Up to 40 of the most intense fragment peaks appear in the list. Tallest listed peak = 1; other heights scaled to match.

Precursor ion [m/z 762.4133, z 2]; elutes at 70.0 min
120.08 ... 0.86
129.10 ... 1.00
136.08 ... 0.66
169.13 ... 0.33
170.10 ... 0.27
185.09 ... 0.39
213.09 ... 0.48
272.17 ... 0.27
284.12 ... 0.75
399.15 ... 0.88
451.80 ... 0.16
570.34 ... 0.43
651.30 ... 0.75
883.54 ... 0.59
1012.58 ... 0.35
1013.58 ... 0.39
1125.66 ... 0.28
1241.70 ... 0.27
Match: DPADIESILALNPR (0.99)
Modified residues: none; Intensity explained: 53%; Bonds covered: 7 of 13; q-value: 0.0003; From protein: Dihydropyrimidine dehydrogenase [NADP(+)] (DPYD, A0A9L0RNT1); Protein positions: 8-21; Protein's organism: Equus caballus; Stretches of unproven order: D1-P2, S7-L9, A10-N12, P13-R14
Fragment assignments:
  185.09 a2
  213.09 b2
  272.17 y2
  284.12 b3
  399.15 b4
  570.34 y5
  883.54 y8
  1012.58 y9
  1013.58 y9 M+1
  1125.66 y10

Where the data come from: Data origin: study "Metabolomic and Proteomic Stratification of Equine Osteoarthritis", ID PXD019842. The sample analysed here came from Equus caballus. Experimental condition: material: synovial fluid; extract: ProteoMiner depleted. Protease: trypsin. For these measurements the instrument was Q Exactive.